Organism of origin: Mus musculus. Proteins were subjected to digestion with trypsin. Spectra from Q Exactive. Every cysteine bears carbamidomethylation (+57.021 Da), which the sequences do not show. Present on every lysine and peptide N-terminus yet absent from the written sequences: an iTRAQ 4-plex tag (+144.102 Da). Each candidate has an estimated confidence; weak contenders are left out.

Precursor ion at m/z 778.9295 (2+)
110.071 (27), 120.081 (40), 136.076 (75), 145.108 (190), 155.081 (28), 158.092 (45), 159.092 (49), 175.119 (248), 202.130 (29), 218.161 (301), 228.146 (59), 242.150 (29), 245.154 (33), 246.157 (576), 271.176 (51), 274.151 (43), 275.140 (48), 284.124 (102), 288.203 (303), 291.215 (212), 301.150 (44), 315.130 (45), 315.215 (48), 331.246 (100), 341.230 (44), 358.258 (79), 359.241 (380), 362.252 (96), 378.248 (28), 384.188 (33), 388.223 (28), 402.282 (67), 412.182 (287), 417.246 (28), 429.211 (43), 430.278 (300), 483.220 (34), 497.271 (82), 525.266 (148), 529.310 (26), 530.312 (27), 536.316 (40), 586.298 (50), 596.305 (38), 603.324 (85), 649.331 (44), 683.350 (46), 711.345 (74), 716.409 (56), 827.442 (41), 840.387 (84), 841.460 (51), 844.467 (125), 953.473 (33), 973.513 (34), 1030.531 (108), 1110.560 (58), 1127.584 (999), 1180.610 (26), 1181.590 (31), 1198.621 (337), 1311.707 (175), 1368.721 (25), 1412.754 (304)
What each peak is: 145.11 = whole tag, 155.08 = int(PG), 158.09 = y1-NH3, 159.09 = immonium W, 175.12 = y1, 218.16 = a1, 242.15 = int(QI), 246.16 = b1, 271.18 = y2-NH3, 284.12 = int(PGE), 288.20 = y2, 315.13 = int(GEQ), 331.25 = a2, 341.23 = b2-H2O, 359.24 = b2, 402.28 = a3, 412.18 = int(PGEQ), 417.25 = y3, 429.21 = int(IWE), 430.28 = b3, 525.27 = int(PGEQI), 586.30 = y4-NH3, 603.32 = y4, 711.35 = int(PGEQIW), 716.41 = y5, 827.44 = y6-NH3, 841.46 = b7, 844.47 = y6, 973.51 = y7, 1030.53 = y8, 1110.56 = y9-NH3, 1127.58 = y9, 1180.61 = y10-H2O, 1181.59 = y10-NH3, 1198.62 = y10, 1311.71 = y11
Sequences that fit:
- TIAPGEQIWEIR [confident]
Error: -2.3 ppm
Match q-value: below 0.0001
Protein: Polypeptide N-acetylgalactosaminyltransferase 3 (Galnt3, P70419)
Location: 581-592
Taxon: Mus musculus
Order taken from the database: none